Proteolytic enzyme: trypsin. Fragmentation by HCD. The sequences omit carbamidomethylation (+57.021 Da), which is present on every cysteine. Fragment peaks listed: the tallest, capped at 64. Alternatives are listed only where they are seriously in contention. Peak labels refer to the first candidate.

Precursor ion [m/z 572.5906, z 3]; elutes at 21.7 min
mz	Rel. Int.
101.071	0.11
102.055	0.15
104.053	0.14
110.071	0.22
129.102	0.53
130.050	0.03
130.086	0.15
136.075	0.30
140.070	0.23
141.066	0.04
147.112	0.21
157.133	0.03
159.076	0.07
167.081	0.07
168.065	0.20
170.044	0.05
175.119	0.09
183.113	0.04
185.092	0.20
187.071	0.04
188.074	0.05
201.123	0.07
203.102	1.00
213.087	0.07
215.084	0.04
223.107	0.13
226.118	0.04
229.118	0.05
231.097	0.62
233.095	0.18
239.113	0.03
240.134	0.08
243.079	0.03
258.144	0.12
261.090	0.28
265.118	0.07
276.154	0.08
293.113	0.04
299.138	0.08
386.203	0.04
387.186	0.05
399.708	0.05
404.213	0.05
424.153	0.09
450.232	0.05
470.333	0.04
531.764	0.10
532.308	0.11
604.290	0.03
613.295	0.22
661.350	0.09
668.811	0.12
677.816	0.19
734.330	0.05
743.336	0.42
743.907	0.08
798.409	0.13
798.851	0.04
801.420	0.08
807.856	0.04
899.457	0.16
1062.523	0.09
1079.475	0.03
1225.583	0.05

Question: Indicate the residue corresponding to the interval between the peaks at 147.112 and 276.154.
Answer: The gap equals 129.042 and corresponds to glutamate (E), which has a residue mass of 129.043.

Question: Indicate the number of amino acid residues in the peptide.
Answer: 13 residues in total.

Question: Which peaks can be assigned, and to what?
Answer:
ion	m/z
immonium Q	101.071
immonium E	102.055
immonium M	104.053
immonium H	110.071
y1-H2O	129.102
y1-NH3	130.086
immonium Y	136.075
y1	147.112
a2	203.102
b2-H2O	213.087
b2	231.097
internal EM-CO	233.095
internal TH	239.113
internal EM-H2O	243.079
y2-H2O	258.144
internal EM	261.090
internal YT	265.118
y2	276.154
internal EY	293.113
y3-H2O	386.203
y3-NH3	387.186
y6²⁺	399.708
y3	404.213
internal MEY	424.153
y7²⁺	450.232
y8²⁺	531.764
y4	532.308
y9-H2O²⁺	604.290
y9²⁺	613.295
y5	661.350
y10-H2O²⁺	668.811
y10²⁺	677.816
y11-H2O²⁺	734.330
y11²⁺	743.336
y6	798.409
y12-H2O²⁺	798.851
y12²⁺	807.856
y7	899.457
y8	1062.523
y9	1225.583

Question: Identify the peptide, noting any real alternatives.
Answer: TEMEYYTHEKQEK 99%

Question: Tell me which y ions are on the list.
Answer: y1, y2, y3, y4, y5, y6, y7, y8, y9, y10, y11 and y12.

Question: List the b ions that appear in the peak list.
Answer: b2.